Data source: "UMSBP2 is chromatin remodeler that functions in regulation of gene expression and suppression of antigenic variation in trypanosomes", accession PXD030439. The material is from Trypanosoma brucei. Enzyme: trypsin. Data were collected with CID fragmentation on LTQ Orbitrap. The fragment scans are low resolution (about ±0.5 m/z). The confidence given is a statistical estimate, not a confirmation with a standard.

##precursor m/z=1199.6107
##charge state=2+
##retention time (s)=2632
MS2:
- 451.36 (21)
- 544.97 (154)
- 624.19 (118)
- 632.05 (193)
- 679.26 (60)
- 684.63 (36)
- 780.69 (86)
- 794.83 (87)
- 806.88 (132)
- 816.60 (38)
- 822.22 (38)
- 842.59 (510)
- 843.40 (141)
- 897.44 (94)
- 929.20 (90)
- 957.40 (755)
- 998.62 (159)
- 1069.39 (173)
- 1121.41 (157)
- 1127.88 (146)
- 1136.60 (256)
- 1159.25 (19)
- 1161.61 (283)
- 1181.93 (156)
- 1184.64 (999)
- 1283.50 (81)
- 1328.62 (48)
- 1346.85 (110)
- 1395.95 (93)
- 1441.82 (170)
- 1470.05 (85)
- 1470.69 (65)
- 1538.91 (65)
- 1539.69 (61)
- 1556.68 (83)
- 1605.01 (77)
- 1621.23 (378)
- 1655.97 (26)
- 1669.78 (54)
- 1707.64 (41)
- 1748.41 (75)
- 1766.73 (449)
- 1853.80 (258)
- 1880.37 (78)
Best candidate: [Acetyl]-AAFAAASPSIWVGGLDPNLNEQK (firm, 99%)
PTMs: acetylation on the N-terminus | Chemical formula: C108H164N28O34 | Error: +4.3 ppm | Backbone bonds with an ion: 10 of 22 | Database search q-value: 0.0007 | Taxon: Trypanosoma brucei | Residues the ladder does not order: A1-A4, S9-I10, P17-K23
Peak assignments: 1184.64 = y11, 957.40 = y8, 842.59 = y7, 1766.73 = y16, 1853.80 = y17, 632.05 = b7, 1441.82 = b15, 998.62 = y19++, 544.97 = b6, 843.40 = y7 iso1, 929.20 = b10, 1556.68 = b16, 1283.50 = y12, 1538.91 = b16-H2O, 1669.78 = y15, 1328.62 = b14